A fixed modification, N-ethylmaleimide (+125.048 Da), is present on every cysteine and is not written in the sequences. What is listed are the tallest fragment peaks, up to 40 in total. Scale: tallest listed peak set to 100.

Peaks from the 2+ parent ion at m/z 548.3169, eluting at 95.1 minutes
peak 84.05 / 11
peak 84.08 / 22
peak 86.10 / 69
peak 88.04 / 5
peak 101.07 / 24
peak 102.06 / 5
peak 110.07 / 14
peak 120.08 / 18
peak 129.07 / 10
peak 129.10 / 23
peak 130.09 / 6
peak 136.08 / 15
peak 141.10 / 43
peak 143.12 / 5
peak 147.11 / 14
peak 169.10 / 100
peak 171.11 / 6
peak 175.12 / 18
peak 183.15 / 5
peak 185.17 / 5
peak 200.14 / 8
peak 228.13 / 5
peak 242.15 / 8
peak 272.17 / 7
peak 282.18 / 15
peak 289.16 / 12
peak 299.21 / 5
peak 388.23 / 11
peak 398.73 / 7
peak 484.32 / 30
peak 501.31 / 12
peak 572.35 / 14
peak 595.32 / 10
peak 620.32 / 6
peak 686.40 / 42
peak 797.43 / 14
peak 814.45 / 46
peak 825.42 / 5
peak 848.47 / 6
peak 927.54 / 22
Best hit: (+26.02)-AAIQNALVNR (prob. 85%)
Mass error: -0.4 ppm | Intensity explained: 67% | Bond coverage: 8 of 9 | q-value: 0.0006 | Measured neutral mass: 1094.619 Da | Order not fixed by the main ion series: A1-A2
Matched peaks: y1 175.12 | y2 289.16 | y3 388.23 | y4 501.31 | y5 572.35 | y6 686.40 | y7 814.45 | y8 927.54 | b2 169.10 | b3 282.18 | b6 595.32 | y7-NH3 797.43 | a2 141.10 | int IQ 242.15 | Imm-Q-NH3 84.05 | Imm-L/I 86.10 | Imm-Q 101.07

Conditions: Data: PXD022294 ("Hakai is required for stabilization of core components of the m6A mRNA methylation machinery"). The biological material was derived from Drosophila melanogaster. Experimental condition: strain: S2R+; material: cells; genotype: control knockdown (lacZ dsRNA). Digestion of the proteins employed trypsin. Which instrument and fragmentation? Q Exactive Plus and HCD.